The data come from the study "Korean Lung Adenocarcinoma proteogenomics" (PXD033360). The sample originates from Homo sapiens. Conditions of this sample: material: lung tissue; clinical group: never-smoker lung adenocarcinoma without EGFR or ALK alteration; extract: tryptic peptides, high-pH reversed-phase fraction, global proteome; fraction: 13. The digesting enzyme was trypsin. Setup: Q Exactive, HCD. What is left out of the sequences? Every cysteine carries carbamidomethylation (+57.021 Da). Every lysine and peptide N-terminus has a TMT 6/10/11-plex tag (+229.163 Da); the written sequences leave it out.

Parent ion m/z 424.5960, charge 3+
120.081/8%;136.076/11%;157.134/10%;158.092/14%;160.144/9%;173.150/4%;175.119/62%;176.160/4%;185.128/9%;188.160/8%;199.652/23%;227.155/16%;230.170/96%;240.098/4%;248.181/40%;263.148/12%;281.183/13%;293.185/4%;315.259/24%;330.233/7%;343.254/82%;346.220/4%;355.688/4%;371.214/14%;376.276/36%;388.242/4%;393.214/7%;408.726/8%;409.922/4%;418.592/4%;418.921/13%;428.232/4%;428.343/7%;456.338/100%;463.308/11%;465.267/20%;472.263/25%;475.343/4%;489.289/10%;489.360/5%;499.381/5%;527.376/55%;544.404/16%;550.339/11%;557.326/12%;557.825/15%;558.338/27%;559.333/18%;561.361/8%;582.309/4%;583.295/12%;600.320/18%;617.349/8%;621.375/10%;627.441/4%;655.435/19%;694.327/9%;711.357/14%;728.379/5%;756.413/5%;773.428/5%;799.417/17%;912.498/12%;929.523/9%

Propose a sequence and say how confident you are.
ILAQQTGRR
P(correct): 99%

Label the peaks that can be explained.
[(175.119, "y_1"), (388.242, "y_3"), (489.289, "y_4"), (617.349, "y_5"), (408.726, "y_7++"), (929.523, "y_8"), (465.267, "y_8++"), (343.254, "b_1"), (456.338, "b_2"), (527.376, "b_3"), (655.435, "b_4"), (158.092, "y_1-NH3"), (371.214, "y_3-NH3"), (472.263, "y_4-NH3"), (600.320, "y_5-NH3"), (728.379, "y_6-NH3"), (799.417, "y_7-NH3"), (912.498, "y_8-NH3"), (315.259, "a_1"), (428.343, "a_2"), (499.381, "a_3"), (627.441, "a_4"), (418.592, "prec-H2O+++"), (418.921, "prec-NH3+++"), (157.134, "int LA-CO"), (185.128, "int LA"), (230.170, "intact tag")]

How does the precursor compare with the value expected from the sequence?
Calculated m/z 424.5964 implies an error of -0.9 ppm.